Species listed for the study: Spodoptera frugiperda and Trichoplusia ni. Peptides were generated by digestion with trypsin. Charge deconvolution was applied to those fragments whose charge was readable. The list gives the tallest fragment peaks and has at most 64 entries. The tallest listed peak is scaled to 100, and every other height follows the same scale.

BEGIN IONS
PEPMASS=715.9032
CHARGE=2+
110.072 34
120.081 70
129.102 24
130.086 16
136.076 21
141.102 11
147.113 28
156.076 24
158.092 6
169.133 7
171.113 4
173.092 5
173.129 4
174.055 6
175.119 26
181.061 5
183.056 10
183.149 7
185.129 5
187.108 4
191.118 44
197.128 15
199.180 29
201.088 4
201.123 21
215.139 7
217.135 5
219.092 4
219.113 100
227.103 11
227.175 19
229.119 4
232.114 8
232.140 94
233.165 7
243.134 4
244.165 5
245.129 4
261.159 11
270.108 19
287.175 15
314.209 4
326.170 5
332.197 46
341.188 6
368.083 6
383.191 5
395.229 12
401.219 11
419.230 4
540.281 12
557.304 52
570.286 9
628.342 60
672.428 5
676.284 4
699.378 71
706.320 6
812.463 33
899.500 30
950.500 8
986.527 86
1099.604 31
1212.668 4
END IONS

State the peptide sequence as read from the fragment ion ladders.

The precursor has m/z 715.9032 and charge 2+, which gives a neutral mass of 1429.792 Da.

y ions in order from the C-terminus, measured from water plus a proton (19.018):
y1 175.119: +156.101 = R
y2 232.140: +57.021 = G
y(n) 557.304: +325.164 = a stretch that the mass alone does not identify
y(n) 628.342: +71.038 = A
y(n) 699.378: +71.036 = A
y(n) 812.463: +113.085 = L/I
y(n) 899.500: +87.037 = S
y(n) 986.527: +87.027 = S
y(n) 1099.604: +113.077 = L/I
Taking the last y ion from MH+ leaves 331.20 = a stretch that the mass alone does not identify

b series (read from the N-terminus; start 1.007, a proton):
b2 219.113: +218.106 = tentatively A + F, order unknown
b3 332.197: +113.084 = L/I

Together the steps give <218.106>LLSSLAA<325.164>GR, with each open stretch written as its mass. L is written for L/I.

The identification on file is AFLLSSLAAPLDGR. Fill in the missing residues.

The gap of 218.106 is AF, calculated 218.106.
The gap of 325.164 is PLD, calculated 325.164.
The whole peptide comes to 1429.793 Da, against 1429.792 measured.

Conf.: 99%
Fragment matches: 175.119 y1, 232.140 y2, 557.304 y5, 628.342 y6, 699.378 y7, 812.463 y8, 899.500 y9, 986.527 y10, 1099.604 y11, 219.113 b2, 332.197 b3, 158.092 y1-NH3, 540.281 y5-NH3, 341.188 y7-H2O^2, 191.118 a2, 173.129 int. LS-CO, 185.129 int. LA, 199.180 int. LL-CO, 201.123 int. LS, 227.175 int. LL, 229.119 int. LD, 233.165 int. FL-CO, 261.159 int. FL, 314.209 int. LLS, 326.170 int. PLD, 383.191 int. PLDG, 120.081 Imm-F